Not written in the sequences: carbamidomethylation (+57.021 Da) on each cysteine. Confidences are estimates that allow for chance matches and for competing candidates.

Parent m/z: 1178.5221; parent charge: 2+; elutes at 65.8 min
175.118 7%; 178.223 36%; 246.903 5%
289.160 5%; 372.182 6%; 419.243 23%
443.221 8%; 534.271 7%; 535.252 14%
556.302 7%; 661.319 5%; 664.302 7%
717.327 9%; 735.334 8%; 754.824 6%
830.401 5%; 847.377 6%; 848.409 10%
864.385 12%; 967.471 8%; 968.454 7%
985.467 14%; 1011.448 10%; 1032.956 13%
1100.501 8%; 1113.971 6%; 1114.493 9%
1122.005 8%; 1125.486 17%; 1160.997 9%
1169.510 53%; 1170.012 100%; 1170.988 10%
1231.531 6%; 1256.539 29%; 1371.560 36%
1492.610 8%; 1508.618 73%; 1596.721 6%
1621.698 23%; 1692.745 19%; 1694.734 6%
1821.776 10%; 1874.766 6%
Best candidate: EYK[GG]EAIHDMNFSNEDMIR
Estimated confidence: 99%
Mods: a diglycine remnant of ubiquitin on K3
Monoisotopic mass: 2355.0260 Da
Explained intensity: 78%
Bonds covered: 13 of 17
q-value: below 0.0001
Protein's organism: Homo sapiens
Precursor neutral mass: 2355.030 Da
Stretches of unproven order: E1-K3, S12-N13, M16-I17
Assigned peaks:
175.118 y1
419.243 y3
534.271 y4
864.385 y7
1011.448 y8
1125.486 y9
1256.539 y10
1371.560 y11
1508.618 y12
754.824 y12 2+
1621.698 y13
1692.745 y14
1821.776 y15
535.252 b3
664.302 b4
735.334 b5
848.409 b6
985.467 b7
1100.501 b8
1231.531 b9
847.377 b13 2+
717.327 b5-H2O
830.401 b6-H2O
967.471 b7-H2O
968.454 b7-NH3
1169.510 p-H2O 2+
1170.012 p-NH3 2+
443.221 int(K[GG]EA)

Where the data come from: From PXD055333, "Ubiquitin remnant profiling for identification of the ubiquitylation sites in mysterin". The origin of the sample is Homo sapiens. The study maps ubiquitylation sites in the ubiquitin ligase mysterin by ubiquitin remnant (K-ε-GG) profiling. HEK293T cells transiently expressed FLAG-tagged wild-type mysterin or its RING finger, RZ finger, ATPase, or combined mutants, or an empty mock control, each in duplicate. The sample was digested using trypsin. MS2 spectra: HCD, acquired on Orbitrap Fusion Lumos.